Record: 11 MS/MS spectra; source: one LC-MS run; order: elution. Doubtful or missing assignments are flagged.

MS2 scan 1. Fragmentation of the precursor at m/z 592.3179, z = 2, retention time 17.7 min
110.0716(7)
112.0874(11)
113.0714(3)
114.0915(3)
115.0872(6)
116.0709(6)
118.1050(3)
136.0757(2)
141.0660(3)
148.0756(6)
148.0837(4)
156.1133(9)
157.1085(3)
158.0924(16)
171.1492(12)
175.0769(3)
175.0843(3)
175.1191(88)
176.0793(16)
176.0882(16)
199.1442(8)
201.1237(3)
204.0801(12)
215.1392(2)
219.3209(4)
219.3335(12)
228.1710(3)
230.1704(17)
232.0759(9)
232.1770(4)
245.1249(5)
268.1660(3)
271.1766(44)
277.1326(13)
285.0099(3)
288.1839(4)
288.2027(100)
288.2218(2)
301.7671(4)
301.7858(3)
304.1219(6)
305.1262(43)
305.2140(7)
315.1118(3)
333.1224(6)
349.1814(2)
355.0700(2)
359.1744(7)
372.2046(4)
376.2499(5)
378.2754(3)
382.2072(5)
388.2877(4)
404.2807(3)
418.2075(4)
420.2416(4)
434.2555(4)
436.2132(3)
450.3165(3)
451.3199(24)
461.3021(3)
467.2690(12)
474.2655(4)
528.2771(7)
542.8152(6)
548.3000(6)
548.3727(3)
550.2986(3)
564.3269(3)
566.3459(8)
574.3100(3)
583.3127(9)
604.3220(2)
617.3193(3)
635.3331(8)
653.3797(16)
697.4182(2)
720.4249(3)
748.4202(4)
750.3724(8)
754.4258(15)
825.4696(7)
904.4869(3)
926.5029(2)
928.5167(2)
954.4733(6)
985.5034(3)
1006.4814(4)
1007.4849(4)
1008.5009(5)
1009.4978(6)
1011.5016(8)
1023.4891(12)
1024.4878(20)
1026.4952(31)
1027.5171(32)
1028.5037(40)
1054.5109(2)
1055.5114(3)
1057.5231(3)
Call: (tmtpro)-ENSISSSR, probability 0.75
Fragment matches: imm R-NH3 at 112.09 | y(1)-H2O at 157.11 | y(1)-NH3 at 158.09 | y(1) at 175.12 | y(2)-NH3 at 245.12 | cleaved tag at 305.21 | y(3) at 349.18 | y(4)-H2O at 418.21 | b(1) at 434.26 | y(4) at 436.21 | b(2) at 548.30 | p-H2O²⁺ at 583.31 | b(3)-H2O at 617.32 | b(3) at 635.33 | b(4) at 748.42 | y(7) at 750.37 | b(7) at 1009.50

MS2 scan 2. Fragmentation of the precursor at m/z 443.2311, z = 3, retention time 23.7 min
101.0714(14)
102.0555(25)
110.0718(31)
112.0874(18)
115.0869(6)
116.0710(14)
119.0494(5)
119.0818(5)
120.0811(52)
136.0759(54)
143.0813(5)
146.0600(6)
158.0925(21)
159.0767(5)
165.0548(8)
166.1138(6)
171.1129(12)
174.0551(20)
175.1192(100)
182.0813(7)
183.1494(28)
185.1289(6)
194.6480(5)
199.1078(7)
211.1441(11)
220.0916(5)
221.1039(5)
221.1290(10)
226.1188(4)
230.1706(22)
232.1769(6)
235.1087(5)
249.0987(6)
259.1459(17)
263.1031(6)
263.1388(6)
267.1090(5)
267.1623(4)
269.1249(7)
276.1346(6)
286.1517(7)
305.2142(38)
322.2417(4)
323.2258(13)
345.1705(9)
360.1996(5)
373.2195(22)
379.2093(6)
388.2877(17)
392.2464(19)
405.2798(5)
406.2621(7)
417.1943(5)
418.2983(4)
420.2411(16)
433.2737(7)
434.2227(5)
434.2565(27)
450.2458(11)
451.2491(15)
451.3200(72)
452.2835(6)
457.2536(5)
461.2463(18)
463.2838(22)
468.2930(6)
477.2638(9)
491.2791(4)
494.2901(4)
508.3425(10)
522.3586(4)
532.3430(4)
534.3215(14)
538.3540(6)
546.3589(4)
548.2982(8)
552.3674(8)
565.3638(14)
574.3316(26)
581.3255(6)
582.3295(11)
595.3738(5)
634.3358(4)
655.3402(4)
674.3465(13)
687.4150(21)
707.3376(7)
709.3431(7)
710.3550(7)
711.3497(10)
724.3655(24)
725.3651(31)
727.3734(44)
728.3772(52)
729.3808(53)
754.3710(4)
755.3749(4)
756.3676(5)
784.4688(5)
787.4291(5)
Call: no peptide assigned

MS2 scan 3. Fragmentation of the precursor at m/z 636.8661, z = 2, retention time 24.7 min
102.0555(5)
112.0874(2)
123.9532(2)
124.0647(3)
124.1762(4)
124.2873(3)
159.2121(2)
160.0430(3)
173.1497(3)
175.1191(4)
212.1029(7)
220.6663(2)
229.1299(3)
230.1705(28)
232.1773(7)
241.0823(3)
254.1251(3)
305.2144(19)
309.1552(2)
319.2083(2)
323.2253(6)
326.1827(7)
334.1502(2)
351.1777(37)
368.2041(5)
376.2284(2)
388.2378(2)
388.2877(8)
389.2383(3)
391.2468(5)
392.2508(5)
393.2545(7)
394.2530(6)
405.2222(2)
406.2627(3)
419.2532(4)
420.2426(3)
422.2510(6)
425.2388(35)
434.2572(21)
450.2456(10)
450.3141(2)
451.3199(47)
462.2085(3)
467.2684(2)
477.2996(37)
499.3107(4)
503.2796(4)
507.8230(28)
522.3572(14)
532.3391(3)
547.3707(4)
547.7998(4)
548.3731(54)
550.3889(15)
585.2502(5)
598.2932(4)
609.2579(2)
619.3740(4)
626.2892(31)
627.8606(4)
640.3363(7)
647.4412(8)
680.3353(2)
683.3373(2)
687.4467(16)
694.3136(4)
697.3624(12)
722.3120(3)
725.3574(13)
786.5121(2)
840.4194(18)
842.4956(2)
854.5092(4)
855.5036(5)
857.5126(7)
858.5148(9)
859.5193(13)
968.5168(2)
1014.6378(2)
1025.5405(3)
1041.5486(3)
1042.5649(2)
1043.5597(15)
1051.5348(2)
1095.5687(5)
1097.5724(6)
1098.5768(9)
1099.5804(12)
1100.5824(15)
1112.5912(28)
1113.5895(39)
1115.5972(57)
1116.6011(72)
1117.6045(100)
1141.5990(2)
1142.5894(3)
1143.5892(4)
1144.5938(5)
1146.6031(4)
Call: (ac)-SEPNRVPK(tmtpro), probability 0.55
Fragment matches: a(1) at 102.06 | imm R-NH3 at 112.09 | b(2)-H2O at 241.08 | cleaved tag at 305.21 | y(1) at 451.32 | y(6)-NH3²⁺ at 499.31 | y(6)²⁺ at 507.82 | y(2) at 548.37 | a(5) at 598.29 | b(5)-NH3 at 609.26 | b(5) at 626.29 | p-H2O²⁺ at 627.86 | y(3) at 647.44 | a(6) at 697.36 | b(6) at 725.36 | y(4)-NH3 at 786.51 | y(6) at 1014.64

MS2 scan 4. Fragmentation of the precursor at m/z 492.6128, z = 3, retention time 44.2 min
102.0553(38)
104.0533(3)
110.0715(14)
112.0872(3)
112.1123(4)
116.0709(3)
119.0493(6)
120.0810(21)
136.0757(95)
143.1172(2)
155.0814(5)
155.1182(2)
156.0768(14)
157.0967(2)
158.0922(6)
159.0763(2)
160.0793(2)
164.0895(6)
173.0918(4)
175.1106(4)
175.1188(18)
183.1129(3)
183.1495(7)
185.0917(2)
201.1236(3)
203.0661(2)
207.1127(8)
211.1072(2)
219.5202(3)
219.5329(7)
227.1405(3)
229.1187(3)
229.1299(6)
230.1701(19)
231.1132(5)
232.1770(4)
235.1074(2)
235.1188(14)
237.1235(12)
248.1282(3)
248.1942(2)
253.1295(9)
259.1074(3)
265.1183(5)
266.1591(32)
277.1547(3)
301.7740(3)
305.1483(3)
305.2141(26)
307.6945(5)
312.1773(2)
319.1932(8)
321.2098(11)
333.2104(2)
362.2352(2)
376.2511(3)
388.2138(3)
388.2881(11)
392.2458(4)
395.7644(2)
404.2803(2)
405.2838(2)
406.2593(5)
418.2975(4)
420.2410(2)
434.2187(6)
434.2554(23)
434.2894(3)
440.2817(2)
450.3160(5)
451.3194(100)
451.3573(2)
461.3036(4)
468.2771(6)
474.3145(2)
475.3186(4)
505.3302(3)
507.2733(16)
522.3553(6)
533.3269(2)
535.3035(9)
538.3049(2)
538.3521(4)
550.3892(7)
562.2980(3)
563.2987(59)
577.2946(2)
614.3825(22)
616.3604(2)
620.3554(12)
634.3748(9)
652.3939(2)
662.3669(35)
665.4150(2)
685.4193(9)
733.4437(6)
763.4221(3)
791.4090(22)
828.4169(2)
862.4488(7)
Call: (tmtpro)-EEVEAYK(tmtpro), probability 0.75
Fragment matches: imm E at 102.06 | imm Y at 136.08 | int(EV-CO) at 201.12 | int(AY-CO) at 207.11 | int(EV-H2O) at 211.11 | int(EV) at 229.12 | int(AY) at 235.11 | cleaved tag at 305.21 | y(2)²⁺ at 307.69 | a(1) at 406.26 | b(1) at 434.26 | y(1)-NH3 at 434.29 | y(1) at 451.32 | a(2) at 535.30 | b(2) at 563.30 | y(2) at 614.38 | a(3) at 634.37 | b(3) at 662.37 | y(3) at 685.42 | b(4) at 791.41 | b(5) at 862.45

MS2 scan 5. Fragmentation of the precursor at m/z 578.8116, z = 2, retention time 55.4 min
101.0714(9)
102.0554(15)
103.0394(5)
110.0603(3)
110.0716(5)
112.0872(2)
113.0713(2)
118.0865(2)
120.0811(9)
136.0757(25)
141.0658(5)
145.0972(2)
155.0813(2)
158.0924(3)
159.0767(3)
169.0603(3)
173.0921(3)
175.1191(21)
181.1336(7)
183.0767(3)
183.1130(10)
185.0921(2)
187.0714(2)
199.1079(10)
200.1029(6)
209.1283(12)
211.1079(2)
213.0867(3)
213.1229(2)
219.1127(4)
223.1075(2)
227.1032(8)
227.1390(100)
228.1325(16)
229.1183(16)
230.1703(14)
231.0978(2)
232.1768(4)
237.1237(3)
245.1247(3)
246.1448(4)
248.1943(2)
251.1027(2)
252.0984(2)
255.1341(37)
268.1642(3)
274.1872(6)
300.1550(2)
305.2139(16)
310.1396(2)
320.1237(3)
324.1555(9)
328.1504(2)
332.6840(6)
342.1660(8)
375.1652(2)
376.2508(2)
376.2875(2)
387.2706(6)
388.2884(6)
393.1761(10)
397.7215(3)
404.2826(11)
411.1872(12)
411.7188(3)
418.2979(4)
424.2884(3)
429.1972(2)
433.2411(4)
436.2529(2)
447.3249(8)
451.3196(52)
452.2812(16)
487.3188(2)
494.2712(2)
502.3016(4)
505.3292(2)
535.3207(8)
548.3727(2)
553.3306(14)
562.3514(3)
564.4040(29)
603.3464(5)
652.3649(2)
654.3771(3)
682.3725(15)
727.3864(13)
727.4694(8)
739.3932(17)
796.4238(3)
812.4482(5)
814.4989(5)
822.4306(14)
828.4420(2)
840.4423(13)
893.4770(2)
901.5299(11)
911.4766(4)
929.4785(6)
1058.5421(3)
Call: (tmtpro)-FTEGTAQV, probability 0.90
Chemical formula: C45[13C]7H82N10[15N]2O17
Bonds covered: 7 of 7
Fragment matches: imm Q at 101.07 | imm E at 102.06 | y(1) at 118.09 | imm F at 120.08 | y(2)-H2O at 228.13 | y(2)-NH3 at 229.12 | y(2) at 246.14 | y(3)-NH3 at 300.16 | cleaved tag at 305.21 | a(1) at 424.29 | b(1) at 452.28 | b(2)-H2O at 535.32 | b(2) at 553.33 | a(3) at 654.38 | b(3) at 682.37 | b(4) at 739.39 | a(5) at 812.45 | b(5)-H2O at 822.43 | b(5) at 840.44 | b(6)-H2O at 893.48 | b(6) at 911.48

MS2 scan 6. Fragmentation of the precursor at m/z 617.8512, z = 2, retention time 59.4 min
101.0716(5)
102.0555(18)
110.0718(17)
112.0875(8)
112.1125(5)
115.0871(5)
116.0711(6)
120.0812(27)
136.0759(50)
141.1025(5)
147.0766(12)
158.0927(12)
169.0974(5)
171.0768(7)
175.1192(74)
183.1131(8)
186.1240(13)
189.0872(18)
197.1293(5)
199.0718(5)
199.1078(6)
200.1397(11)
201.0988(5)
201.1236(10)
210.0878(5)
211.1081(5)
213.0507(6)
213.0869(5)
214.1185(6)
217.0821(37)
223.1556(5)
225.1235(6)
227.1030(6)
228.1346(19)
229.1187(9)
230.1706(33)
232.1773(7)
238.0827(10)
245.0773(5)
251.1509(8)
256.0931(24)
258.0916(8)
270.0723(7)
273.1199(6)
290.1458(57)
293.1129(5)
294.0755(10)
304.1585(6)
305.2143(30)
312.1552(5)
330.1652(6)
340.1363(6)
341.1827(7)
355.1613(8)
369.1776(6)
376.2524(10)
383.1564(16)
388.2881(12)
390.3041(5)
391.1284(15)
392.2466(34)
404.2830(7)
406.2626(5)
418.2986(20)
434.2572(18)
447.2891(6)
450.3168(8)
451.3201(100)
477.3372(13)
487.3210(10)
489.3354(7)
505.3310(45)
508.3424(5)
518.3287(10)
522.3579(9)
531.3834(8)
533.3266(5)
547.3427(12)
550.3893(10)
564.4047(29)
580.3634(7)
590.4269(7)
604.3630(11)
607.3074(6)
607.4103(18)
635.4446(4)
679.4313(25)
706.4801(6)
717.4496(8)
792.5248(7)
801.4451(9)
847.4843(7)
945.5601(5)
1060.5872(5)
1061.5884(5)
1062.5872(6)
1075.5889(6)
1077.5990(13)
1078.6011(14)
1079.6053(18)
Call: (tmtpro)-ELGLIDDR, probability 0.70
Fragment matches: imm E at 102.06 | imm R-NH3 at 112.09 | y(1)-NH3 at 158.09 | y(1) at 175.12 | y(2)-NH3 at 273.12 | y(2) at 290.15 | cleaved tag at 305.21 | a(1) at 406.26 | b(1) at 434.26 | b(2) at 547.34 | b(3) at 604.36 | b(4) at 717.45 | y(7) at 801.45 | b(6) at 945.56 | b(7) at 1060.59 | b(7) isotope at 1061.59 | b(7) 2nd isotope at 1062.59

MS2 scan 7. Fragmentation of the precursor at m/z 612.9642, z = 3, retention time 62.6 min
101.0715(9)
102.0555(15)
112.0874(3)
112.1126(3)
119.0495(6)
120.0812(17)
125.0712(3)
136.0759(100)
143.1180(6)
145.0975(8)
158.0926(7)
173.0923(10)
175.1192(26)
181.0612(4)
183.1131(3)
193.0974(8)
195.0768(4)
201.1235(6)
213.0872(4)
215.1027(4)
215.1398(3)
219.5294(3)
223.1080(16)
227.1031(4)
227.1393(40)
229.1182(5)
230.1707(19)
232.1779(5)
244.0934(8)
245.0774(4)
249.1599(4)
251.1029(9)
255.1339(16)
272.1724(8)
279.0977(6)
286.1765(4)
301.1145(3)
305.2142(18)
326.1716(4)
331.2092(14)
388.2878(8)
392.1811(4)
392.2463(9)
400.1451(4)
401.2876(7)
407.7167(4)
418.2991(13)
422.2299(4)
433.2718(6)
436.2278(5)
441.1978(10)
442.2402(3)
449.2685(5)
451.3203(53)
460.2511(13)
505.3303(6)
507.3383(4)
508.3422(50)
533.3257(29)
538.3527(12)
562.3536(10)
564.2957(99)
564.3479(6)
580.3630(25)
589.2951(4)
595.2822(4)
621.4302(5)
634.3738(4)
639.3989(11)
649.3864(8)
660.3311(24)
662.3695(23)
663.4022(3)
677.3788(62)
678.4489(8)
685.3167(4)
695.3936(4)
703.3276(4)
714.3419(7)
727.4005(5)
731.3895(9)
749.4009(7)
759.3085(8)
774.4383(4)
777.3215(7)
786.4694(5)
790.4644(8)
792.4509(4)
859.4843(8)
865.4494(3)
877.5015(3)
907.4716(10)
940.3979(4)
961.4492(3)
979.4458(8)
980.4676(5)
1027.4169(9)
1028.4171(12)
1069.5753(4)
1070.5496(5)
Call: unidentified

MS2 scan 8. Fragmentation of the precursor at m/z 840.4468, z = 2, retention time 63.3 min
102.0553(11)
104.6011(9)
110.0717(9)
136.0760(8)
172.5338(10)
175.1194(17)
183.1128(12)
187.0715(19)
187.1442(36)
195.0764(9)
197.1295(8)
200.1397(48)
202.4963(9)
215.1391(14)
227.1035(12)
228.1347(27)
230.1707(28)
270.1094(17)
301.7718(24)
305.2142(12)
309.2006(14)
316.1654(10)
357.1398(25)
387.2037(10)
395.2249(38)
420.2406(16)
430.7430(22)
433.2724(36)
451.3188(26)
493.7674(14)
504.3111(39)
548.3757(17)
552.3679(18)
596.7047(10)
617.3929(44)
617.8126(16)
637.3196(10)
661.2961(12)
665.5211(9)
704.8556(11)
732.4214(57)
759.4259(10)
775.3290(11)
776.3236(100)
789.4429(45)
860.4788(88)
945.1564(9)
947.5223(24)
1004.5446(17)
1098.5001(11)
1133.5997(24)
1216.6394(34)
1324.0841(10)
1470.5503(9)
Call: (tmtpro)-QALDGASGETINLS, probability 0.80
Fragment matches: imm E at 102.06 | cleaved tag at 305.21 | b(1) at 433.27 | b(2) at 504.31 | b(3) at 617.39 | b(4) at 732.42 | b(5) at 789.44 | b(6) at 860.48 | b(7) at 947.52 | b(8) at 1004.54

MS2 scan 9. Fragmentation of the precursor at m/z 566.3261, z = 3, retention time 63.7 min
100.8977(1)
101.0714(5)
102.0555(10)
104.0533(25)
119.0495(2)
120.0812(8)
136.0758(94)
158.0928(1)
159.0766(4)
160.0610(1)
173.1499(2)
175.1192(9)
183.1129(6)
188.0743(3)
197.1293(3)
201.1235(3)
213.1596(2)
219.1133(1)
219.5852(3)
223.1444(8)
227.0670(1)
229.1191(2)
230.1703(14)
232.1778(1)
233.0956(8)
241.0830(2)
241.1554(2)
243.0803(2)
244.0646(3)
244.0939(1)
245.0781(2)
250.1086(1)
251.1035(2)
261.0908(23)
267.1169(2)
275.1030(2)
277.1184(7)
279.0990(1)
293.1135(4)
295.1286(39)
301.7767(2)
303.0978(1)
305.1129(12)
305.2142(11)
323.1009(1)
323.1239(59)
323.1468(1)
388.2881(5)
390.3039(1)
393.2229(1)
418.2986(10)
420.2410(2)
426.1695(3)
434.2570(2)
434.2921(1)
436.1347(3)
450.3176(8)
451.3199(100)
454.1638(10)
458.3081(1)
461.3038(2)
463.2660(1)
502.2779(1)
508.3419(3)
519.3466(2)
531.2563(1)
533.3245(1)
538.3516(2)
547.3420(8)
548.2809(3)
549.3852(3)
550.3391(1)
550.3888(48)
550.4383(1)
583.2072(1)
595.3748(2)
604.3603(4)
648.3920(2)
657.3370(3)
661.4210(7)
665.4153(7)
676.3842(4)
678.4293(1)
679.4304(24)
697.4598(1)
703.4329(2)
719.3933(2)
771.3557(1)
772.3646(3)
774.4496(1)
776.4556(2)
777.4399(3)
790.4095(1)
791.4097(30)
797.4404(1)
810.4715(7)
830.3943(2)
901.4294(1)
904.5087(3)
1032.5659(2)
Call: (tmtpro)-LEEDLQVDK(tmtpro), probability 0.75; or (tmtpro)-LEEDLQDVK(tmtpro), probability 0.10
The peaks leave doubt about the order of one residue pair.
Fragment matches, taking the likeliest candidate: imm Q at 101.07 | imm E at 102.06 | cleaved tag at 305.21 | a(1) at 390.30 | b(1) at 418.30 | y(1)-NH3 at 434.29 | y(1) at 451.32 | a(2) at 519.35 | b(2) at 547.34 | a(3) at 648.39 | y(3) at 665.42 | b(3) at 676.38 | b(4) at 791.41

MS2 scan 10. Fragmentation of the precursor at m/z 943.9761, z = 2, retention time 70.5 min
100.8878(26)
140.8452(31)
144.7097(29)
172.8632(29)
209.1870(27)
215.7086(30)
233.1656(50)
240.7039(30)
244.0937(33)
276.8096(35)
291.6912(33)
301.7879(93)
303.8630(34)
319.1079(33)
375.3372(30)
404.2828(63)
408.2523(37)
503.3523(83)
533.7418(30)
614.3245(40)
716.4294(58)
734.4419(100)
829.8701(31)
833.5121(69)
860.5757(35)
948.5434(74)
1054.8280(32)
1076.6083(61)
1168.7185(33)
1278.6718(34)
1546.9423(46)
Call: no confident match

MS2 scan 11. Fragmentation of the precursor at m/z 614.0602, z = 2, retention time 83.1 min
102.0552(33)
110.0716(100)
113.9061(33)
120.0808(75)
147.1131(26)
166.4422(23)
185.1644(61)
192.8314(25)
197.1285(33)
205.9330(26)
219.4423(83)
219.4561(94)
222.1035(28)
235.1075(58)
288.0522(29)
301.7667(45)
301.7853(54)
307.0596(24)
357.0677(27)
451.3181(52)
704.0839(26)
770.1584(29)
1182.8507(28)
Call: unknown

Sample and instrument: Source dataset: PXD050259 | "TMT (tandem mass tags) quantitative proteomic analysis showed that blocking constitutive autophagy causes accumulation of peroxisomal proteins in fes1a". Sample from Arabidopsis thaliana. Recorded for this sample: material: seedlings; medium: MS solid medium. Enzyme: trypsin. Spectra were recorded on Q Exactive HF using HCD fragmentation.